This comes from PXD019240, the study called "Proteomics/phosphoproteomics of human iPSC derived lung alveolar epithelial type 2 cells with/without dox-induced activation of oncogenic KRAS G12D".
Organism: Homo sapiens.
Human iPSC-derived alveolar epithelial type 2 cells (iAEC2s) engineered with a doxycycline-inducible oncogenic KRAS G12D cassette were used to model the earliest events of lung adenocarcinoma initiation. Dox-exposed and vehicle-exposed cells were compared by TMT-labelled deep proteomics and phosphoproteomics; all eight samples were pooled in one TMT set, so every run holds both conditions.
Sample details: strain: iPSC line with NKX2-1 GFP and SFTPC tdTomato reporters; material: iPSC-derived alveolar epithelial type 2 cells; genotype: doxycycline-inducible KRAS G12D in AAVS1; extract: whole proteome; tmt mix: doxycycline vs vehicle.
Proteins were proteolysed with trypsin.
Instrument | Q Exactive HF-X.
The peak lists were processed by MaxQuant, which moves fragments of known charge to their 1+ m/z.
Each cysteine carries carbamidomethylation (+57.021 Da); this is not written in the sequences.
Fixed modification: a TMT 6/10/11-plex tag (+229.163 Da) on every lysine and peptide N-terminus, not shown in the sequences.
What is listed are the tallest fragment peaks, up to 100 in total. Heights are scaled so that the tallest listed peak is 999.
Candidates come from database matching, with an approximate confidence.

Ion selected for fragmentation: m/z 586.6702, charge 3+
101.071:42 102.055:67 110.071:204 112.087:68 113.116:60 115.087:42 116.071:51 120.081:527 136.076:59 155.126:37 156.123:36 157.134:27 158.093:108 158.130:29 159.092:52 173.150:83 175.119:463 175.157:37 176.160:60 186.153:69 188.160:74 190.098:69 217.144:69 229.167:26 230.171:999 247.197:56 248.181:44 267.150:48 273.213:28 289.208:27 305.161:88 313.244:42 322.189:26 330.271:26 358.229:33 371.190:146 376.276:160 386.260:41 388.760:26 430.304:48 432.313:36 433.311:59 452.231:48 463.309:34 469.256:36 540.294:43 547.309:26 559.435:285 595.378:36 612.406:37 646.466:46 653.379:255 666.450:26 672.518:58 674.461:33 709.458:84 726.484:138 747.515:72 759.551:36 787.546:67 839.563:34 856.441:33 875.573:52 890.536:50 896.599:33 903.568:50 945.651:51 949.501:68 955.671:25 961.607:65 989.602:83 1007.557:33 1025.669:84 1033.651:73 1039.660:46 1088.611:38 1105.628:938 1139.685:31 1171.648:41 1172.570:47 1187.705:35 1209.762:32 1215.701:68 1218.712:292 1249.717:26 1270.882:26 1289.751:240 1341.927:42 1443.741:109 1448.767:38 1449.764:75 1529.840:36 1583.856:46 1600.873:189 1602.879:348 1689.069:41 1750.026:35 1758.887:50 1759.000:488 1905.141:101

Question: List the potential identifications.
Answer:
- KSTQSDLAFFR [confident]

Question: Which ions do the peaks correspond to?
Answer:
y1	175.12
y2	322.19
y3	469.26
y4	540.29
y5	653.38
b2	674.46
b4	903.57
b6	1105.63
b7	1218.71
b8	1289.75
y1-NH3	158.09
y2-NH3	305.16
y3-NH3	452.23
b6-NH3	1088.61
a1	559.44
a2	646.47
a3	747.52
a4	875.57
imm. Q	101.07
imm. R-NH3	112.09
imm. F	120.08
tag ion	230.17

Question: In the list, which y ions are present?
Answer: y1, y2, y3, y4 and y5.

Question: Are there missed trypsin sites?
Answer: It contains 1, located after K1.